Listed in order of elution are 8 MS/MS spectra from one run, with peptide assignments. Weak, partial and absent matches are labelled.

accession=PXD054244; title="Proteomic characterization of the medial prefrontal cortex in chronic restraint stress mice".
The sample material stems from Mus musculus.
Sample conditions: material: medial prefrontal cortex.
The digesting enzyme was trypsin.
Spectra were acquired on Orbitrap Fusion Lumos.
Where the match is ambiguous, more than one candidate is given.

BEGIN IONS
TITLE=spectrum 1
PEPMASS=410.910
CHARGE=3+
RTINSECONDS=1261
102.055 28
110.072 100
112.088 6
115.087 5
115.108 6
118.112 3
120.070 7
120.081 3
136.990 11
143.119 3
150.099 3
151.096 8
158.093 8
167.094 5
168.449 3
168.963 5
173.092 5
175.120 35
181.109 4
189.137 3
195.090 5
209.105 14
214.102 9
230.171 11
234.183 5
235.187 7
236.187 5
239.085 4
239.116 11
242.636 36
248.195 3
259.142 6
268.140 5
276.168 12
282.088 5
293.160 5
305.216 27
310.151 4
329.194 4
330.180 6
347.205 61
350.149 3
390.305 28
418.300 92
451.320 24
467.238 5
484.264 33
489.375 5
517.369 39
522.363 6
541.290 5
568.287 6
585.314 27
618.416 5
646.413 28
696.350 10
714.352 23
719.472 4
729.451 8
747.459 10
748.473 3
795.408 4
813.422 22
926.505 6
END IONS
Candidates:
- (tmtpro)-LVETHATR: 0.99
Molecular formula: C47[13C]7H92N14[15N]2O16
Share of listed intensity explained: 80%
Backbone bonds with an ion: 7 of 7
Protein match: Amyloid beta precursor like protein 1 (Aplp1, Q03157)
Position in protein: 376-383
Organism: Mus musculus
Observed mass: 1229.708 Da
Matched peaks: 102.055: immonium E; 110.072: immonium H; 112.088: immonium R-NH3; 158.093: y1-NH3+; 173.092: int. AT; 175.120: y1+; 181.109: int. HA-CO; 209.105: int. HA; 239.116: int. TH; 242.636: y4++; 259.142: y2-NH3+; 276.168: y2+; 293.160: y5++; 305.216: intact tag; 310.151: int. THA; 329.194: y3-H2O+; 330.180: y3-NH3+; 347.205: y3+; 390.305: a1+; 418.300: b1+; 467.238: y4-NH3+; 484.264: y4+; 489.375: a2+; 517.369: b2+; 568.287: y5-NH3+; 585.314: y5+; 618.416: a3+; 646.413: b3+; 696.350: y6-H2O+; 714.352: y6+; 729.451: b4-H2O+; 747.459: b4+; 795.408: y7-H2O+; 813.422: y7+

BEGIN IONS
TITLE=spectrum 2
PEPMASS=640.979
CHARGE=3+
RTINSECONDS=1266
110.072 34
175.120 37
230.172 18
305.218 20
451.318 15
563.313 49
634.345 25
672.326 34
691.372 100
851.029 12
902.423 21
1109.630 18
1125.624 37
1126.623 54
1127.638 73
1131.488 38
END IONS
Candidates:
- (tmtpro)-GSGGAGVGGDTESHLC(cam)R: 0.90
Molecular formula: C70[13C]7H126N24[15N]2O29S
Share of listed intensity explained: 61%
Backbone bonds with an ion: 7 of 16
Protein match: Voltage-dependent T-type calcium channel subunit alpha (Cacna1i, E9Q7P2)
Position in protein: 1752-1768
Organism: Mus musculus
Observed mass: 1919.915 Da
Matched peaks: 110.072: immonium H; 175.120: y1+; 305.218: intact tag; 563.313: b4+; 634.345: b5+; 672.326: y5+; 691.372: b6+; 902.423: y7+; 1131.488: y10+

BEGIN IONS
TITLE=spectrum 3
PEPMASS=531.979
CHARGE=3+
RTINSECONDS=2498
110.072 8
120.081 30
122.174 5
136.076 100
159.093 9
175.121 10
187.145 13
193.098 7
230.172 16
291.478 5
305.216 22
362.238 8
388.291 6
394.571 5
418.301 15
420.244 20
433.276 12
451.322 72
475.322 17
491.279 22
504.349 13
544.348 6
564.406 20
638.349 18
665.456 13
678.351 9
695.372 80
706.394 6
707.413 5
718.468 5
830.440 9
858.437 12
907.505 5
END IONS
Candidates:
- (tmtpro)-DAFGYATLK(tmtpro): 0.99
Molecular formula: C62[13C]14H118N12[15N]4O20
Share of listed intensity explained: 69%
Backbone bonds with an ion: 8 of 8
Protein match: Rapamycin-insensitive companion of mTOR (Rictor, Q6QI06)
Position in protein: 1325-1333
Organism: Mus musculus
Observed mass: 1592.915 Da
Matched peaks: 120.081: immonium F; 136.076: immonium Y; 305.216: intact tag; 420.244: b1+; 451.322: y1+; 491.279: b2+; 564.406: y2+; 638.349: b3+; 665.456: y3+; 695.372: b4+; 830.440: a5+; 858.437: b5+

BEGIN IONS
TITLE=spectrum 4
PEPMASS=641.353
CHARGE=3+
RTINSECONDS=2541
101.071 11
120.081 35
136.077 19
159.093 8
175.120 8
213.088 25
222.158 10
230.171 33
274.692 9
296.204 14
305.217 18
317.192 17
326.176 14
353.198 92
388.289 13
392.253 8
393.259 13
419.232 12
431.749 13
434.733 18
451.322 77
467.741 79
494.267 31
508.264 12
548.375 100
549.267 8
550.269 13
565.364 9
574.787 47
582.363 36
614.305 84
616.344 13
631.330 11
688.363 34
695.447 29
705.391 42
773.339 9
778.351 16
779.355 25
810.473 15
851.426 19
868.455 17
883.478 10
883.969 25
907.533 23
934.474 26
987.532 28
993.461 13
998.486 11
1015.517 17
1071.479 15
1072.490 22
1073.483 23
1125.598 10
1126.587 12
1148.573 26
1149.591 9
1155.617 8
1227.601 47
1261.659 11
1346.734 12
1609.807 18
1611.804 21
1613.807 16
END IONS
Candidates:
- (tmtpro)-REDYFPDLMK(tmtpro): 0.99
Molecular formula: C75[13C]14H138N16[15N]4O24S
Share of listed intensity explained: 46%
Backbone bonds with an ion: 7 of 9
Protein match: Actin-histidine N-methyltransferase (Setd3, Q91WC0)
Position in protein: 75-84
Organism: Mus musculus
Observed mass: 1921.037 Da
Matched peaks: 120.081: immonium F; 136.077: immonium Y; 213.088: int. PD; 305.217: intact tag; 353.198: b3++; 434.733: b4++; 451.322: y1+; 508.264: b5++; 582.363: y2+; 614.305: b7++; 688.363: b3-NH3+; 695.447: y3+; 705.391: b3+; 810.473: y4+; 851.426: b4-NH3+; 868.455: b4+; 907.533: y5+; 987.532: a5+; 998.486: b5-NH3+; 1015.517: b5+; 1227.601: b7+

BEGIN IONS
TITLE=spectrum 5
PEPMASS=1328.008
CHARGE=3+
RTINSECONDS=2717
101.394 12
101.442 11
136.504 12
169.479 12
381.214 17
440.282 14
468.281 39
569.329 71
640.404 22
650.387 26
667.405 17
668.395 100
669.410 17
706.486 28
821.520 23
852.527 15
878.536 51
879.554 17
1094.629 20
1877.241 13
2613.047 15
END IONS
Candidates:
- (tmtpro)-YTVPLPSPVQDSENLSGESGSFYEGTDDK(tmtpro)VR: 0.60
Observed mass: 3981.002 Da
Matched peaks: 381.214: int. PSPV; 440.282: a1+; 468.281: b1+; 569.329: b2+; 640.404: a3+; 650.387: b3-H2O+; 668.395: b3+; 706.486: y3+; 821.520: y4+; 878.536: b5+; 1094.629: y7+

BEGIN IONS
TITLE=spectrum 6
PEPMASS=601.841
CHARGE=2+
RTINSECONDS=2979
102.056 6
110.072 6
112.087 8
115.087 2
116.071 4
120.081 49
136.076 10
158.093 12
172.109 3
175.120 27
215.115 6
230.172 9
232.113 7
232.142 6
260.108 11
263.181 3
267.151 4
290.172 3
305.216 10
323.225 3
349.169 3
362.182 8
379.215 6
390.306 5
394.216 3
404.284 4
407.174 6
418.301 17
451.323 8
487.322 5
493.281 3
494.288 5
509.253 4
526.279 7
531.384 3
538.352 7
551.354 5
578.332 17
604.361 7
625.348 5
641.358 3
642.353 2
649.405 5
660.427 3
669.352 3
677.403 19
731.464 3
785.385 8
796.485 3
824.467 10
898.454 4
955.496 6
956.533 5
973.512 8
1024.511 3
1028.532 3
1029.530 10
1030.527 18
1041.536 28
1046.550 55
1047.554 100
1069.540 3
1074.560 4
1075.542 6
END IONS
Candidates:
- (tmtpro)-LC(cam)VFFGR: 0.99
Molecular formula: C50[13C]7H88N12[15N]2O12S
Share of listed intensity explained: 38%
Backbone bonds with an ion: 6 of 6
Protein match: Phosphoinositide 3-kinase regulatory subunit 4 (Pik3r4, Q8VD65)
Position in protein: 564-570
Organism: Mus musculus
Observed mass: 1201.667 Da
Matched peaks: 112.087: immonium R-NH3; 120.081: immonium F; 158.093: y1-NH3+; 175.120: y1+; 215.115: y2-NH3+; 232.142: y2+; 305.216: intact tag; 362.182: y3-NH3+; 379.215: y3+; 390.306: a1+; 394.216: int. VFF; 407.174: int. C(cam)VF; 418.301: b1+; 509.253: y4-NH3+; 526.279: y4+; 578.332: b2+; 625.348: y5+; 649.405: a3+; 677.403: b3+; 785.385: y6+; 824.467: b4+

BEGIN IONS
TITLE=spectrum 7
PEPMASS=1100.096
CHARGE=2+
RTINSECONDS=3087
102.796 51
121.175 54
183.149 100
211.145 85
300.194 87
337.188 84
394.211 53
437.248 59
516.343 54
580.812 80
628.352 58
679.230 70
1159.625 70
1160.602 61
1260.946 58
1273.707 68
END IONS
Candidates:
- (tmtpro)-WHTLTSELPPAAGAYPLA: 0.60
Observed mass: 2198.177 Da
Matched peaks: 300.194: y3+; 628.352: b2+; 1159.625: b7+

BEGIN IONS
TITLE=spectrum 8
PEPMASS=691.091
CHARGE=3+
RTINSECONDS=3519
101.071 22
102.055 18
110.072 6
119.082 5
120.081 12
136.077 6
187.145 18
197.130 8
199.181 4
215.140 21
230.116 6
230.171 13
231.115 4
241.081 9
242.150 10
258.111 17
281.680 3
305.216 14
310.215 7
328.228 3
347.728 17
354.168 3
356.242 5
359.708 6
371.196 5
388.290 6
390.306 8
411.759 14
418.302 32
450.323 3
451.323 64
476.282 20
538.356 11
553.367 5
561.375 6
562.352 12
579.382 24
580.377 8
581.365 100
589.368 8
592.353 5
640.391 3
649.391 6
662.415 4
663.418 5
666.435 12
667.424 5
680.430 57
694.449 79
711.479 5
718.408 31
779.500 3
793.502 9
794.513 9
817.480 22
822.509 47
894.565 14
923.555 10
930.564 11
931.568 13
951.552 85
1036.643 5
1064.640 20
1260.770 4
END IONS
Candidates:
- (tmtpro)-LYLQELITITQK(tmtpro): 0.90
Molecular formula: C84[13C]14H165N17[15N]4O26
Share of listed intensity explained: 72%
Backbone bonds with an ion: 10 of 11
Protein match: Proteasome adapter and scaffold protein ECM29 (Ecpas, Q6PDI5)
Position in protein: 1518-1529
Organism: Mus musculus
Observed mass: 2070.251 Da
Matched peaks: 101.071: immonium Q; 102.055: immonium E; 136.077: immonium Y; 187.145: int. IT-CO; 197.130: int. IT-H2O; 215.140: int. IT; 230.116: int. TQ; 242.150: int. LQ; 258.111: int. QE; 281.680: y2-NH3++; 305.216: intact tag; 310.215: int. LIT-H2O; 328.228: int. LIT; 371.196: int. LQE; 390.306: a1+; 418.302: b1+; 451.323: y1+; 553.367: a2+; 561.375: y2-H2O+; 562.352: y2-NH3+; 579.382: y2+; 581.365: b2+; 662.415: y3-H2O+; 680.430: y3+; 694.449: b3+; 794.513: a4+; 822.509: b4+; 894.565: y5+; 923.555: a5+; 951.552: b5+; 1036.643: a6+; 1064.640: b6+; 1260.770: b8-H2O+
Likely interfering peptide: (tmtpro)-GNLEVLLFTIQSK(tmtpro), charge 3, m/z 690.76; its peaks: 476.282: b2+; 538.356: y2+; 589.368: b3+; 718.408: b4+; 779.500: y4+; 817.480: b5+; 930.564: b6+